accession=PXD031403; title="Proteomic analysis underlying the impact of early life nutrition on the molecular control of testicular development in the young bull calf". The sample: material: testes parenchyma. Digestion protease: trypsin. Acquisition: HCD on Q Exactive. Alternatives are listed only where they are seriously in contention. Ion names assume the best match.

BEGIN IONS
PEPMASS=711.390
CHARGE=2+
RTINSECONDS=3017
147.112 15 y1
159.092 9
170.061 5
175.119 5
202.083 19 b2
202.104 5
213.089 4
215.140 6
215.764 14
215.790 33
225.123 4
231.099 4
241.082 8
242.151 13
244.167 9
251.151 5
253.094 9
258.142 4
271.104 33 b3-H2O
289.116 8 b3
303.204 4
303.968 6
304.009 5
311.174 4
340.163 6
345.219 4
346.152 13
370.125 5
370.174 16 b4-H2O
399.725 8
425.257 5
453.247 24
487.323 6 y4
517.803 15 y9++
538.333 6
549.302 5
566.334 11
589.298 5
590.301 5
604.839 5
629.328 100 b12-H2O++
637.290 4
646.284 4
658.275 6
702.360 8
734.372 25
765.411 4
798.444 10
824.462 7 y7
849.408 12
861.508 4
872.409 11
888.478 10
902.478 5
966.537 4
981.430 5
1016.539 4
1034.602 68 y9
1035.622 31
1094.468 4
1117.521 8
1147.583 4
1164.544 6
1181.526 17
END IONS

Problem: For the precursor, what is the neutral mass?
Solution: 1420.765 Da [(m/z − 1.00728) × 2].

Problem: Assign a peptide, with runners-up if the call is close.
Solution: NSSVPLAEHLQVK (0.99)
Probably co-isolated: AAVYNHFISDGVK, 2+, precursor 710.87. Ions: b3 242.151, y3 303.204, y7 765.411, y8 902.478